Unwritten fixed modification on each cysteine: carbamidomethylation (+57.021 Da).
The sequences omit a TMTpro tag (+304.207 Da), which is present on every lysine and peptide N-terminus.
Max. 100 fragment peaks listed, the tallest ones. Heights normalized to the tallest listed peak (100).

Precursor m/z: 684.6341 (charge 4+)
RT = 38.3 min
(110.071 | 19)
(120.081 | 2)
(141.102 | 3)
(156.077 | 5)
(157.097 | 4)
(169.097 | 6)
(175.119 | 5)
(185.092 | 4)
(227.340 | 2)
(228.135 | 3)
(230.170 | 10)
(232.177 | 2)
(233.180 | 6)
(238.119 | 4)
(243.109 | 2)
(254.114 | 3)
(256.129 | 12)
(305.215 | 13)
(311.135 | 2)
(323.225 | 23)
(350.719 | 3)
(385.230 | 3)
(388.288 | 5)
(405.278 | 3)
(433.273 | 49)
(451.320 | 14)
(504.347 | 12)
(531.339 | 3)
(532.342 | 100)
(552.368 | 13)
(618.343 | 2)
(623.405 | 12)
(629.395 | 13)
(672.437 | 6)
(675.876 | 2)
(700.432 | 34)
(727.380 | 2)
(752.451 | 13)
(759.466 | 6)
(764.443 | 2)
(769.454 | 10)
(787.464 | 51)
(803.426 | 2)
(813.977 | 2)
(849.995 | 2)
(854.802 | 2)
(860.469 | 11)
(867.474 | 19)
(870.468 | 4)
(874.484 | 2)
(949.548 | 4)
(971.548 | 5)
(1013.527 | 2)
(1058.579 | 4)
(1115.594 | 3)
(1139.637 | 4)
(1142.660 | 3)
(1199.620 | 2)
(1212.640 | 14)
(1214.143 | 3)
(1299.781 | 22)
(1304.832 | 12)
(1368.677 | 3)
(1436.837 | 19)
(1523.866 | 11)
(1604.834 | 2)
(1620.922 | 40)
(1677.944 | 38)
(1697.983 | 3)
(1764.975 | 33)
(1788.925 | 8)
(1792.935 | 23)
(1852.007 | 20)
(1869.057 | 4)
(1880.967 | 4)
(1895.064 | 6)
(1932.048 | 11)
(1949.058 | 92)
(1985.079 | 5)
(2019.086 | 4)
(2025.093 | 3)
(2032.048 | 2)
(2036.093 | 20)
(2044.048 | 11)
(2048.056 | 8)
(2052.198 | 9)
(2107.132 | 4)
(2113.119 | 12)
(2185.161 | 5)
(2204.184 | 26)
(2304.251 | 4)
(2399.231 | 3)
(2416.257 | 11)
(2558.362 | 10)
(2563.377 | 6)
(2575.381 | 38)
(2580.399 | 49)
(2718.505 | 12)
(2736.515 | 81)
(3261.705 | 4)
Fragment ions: 110.071 (imm. H), 141.102 (int PA-CO), 157.097 (int SP-CO), 169.097 (int PA), 185.092 (int SP), 238.119 (int PAS-H2O), 256.129 (int PAS), 305.215 (whole tag), 405.278 (a1), 433.273 (b1), 451.320 (y1), 504.347 (a2), 532.342 (b2), 552.368 (y2), 623.405 (y3), 629.395 (b3), 672.437 (a4), 700.432 (b4), 752.451 (y4), 759.466 (a5), 769.454 (b5-H2O), 787.464 (b5), 867.474 (y5), 874.484 (y11-NH3++), 971.548 (b7), 1058.579 (b8), 1115.594 (b9), 1299.781 (y6), 1436.837 (y7), 1523.866 (y8), 1620.922 (y9), 1677.944 (y10), 1764.975 (y11), 1852.007 (y12), 1869.057 (b13), 1932.048 (y13-NH3), 1949.058 (y13), 2036.093 (y14), 2107.132 (y15), 2113.119 (b15), 2204.184 (y16)
Putative IDs:
1. QVPASPSSGPSHKDEATK 99%
Modified residues: only the fixed ones
Monoisotopic mass: 2734.5071 Da
Explained intensity: 62%
Bond coverage: 17 of 17
Observed mass: 2734.507 Da
Residues whose order the peaks leave open: none

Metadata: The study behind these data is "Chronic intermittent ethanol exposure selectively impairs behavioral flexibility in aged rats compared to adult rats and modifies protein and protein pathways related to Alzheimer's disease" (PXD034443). The sample was prepared from Rattus norvegicus. Recorded for this sample: material: hippocampus; time: young adult (8 weeks old at start); tmt mix: ethanol gavage and water gavage rats; fraction: 3. Enzyme: trypsin. Mass spectrometer: Q Exactive HF.